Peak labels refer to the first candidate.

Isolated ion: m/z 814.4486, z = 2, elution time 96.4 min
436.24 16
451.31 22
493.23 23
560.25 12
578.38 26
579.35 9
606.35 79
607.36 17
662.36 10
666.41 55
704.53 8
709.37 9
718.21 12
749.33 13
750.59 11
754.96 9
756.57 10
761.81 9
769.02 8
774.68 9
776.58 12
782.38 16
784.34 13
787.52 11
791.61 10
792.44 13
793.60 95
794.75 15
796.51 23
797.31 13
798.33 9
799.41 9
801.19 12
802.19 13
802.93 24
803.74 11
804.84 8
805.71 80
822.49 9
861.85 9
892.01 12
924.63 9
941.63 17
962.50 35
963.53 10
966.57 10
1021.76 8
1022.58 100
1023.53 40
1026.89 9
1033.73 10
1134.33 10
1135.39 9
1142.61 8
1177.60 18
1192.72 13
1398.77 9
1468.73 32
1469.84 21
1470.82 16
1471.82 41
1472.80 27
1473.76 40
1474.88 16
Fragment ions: y1 +K[+304.2071] = 451.31 | y2 +Q = 579.35 | y3 +S = 666.41 | y7 = 1022.58 | y9 +GL = 1192.72 | b1 +[+304.2071]-M = 436.24 | b2 +G = 493.23 | b3 +L = 606.35 | b7 = 962.50 | b9 +SQ = 1177.60 | a3 = 578.38 | precursor-H2O++ = 805.71 | b3 iso1 = 607.36 | b7 iso1 = 963.53 | y7 iso1 = 1023.53
Best candidate: [+304.2071]-MGLPGSDSQK[+304.2071]
Confidence: 99%
Monoisotopic mass: 1626.8896 Da; Share of listed intensity explained: 42%; Bonds covered: 6 of 9; Measured neutral mass: 1626.883 Da

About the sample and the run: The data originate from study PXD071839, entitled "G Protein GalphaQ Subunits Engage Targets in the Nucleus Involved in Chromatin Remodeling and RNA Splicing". This one is from Homo sapiens. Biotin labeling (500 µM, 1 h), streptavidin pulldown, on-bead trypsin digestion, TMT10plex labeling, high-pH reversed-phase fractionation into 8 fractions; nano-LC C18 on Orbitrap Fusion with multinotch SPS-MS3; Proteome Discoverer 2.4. Conditions of this sample: strain: HEK293A; material: cells; extract: streptavidin pulldown of biotinylated proteins; multiplexed conditions: Galphaq(Q209L)-TurboID, Galphaq(wild type)-TurboID, TurboID-CaaX control. Peptides were generated by digestion with trypsin. The measurements used Orbitrap Fusion as the mass spectrometer and CID for fragmentation. Fragment masses are of low resolution, good to about 0.5 m/z.